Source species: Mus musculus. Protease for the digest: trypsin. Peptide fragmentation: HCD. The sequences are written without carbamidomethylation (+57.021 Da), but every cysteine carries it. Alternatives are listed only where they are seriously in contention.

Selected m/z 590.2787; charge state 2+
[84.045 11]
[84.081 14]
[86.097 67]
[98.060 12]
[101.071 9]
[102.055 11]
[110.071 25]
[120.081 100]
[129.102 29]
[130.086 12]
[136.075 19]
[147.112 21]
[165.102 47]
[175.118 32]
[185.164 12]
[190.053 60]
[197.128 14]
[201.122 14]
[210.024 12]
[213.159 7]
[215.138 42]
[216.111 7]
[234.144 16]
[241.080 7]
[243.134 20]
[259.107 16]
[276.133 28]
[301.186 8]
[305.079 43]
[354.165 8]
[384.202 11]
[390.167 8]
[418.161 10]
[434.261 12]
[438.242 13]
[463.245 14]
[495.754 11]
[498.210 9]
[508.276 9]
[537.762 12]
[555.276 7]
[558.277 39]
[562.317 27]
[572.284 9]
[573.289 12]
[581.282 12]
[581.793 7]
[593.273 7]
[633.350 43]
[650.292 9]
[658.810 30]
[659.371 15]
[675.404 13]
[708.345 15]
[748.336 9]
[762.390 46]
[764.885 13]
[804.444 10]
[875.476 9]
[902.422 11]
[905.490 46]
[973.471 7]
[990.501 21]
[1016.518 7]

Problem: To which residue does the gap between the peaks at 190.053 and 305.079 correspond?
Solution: Between the peaks lies a gap of 115.026, matching aspartate (D), for which the residue mass is 115.027.

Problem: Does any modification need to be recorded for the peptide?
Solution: Yes, the peptide carries acetylation on the N-terminus and oxidation on M1.

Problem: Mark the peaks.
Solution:
ion	m/z
y1	175.118
y3	463.245
y4	562.317
y5	633.350
y6	762.390
y7	875.476
y7²⁺	438.242
y8	990.501
y8²⁺	495.754
b1	190.053
b2	305.079
b3	418.161
y8-NH3	973.471
b2-CH4SO	241.080
b3-CH4SO	354.165
a3	390.167
precursor-CH4SO²⁺	558.277
imm. E-H2O	84.045
imm. K-NH3	84.081
imm. L/I	86.097
imm. E	102.055

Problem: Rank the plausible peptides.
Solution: (+42.01)-M(+15.99)DLEAVCKR
Assignment confidence: near certain

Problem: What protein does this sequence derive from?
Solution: Phosphoacetylglucosamine mutase (Pgm3, Q9CYR6), residues 1 to 9.

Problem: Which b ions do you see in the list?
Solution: b1, b2 and b3.

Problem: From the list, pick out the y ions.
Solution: y1, y3, y4, y5, y6, y7 and y8.